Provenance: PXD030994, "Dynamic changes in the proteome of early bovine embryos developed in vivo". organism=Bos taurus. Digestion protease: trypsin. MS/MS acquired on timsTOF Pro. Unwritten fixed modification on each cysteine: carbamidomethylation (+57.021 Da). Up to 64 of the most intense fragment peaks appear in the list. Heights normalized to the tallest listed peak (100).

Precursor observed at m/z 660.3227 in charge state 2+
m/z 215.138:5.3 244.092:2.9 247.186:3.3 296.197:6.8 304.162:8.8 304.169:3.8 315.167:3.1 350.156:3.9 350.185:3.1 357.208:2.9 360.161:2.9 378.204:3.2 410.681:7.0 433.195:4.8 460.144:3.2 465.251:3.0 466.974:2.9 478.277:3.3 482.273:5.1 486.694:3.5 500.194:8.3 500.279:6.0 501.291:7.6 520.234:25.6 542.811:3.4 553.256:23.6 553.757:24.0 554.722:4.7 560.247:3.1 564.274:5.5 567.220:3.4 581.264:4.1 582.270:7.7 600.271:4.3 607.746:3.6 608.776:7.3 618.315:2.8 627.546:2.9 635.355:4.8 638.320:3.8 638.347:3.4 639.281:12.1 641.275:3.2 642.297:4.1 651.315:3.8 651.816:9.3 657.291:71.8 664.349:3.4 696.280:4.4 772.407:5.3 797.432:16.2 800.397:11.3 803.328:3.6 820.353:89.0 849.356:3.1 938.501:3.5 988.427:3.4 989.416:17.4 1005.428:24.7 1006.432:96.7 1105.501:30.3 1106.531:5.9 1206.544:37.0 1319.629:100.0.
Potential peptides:
  LTVWYHSEER (very strong)
Mods: none; Calculated mass: 1318.6306 Da; Bonds covered: 7 of 9; Protein's organism: Bos taurus; Residues whose order the peaks leave open: S7-E8, E9-R10
Interpreted peaks: 304.162 y2 +ER, 520.234 y4 +SE, 657.291 y5 +H, 820.353 y6 +Y, 410.681 y6^2, 1006.432 y7 +W, 1105.501 y8 +V, 553.256 y8^2, 1206.544 y9 +T, 215.138 b2 +LT, 500.279 b4 +VW, 800.397 b6 +YH, 639.281 y5-H2O, 803.328 y6-NH3, 988.427 y7-H2O, 296.197 b3-H2O, 482.273 b4-H2O, 772.407 a6, 651.315 precursor-H2O^2, 1319.629 precursor, 553.757 y8^2 iso1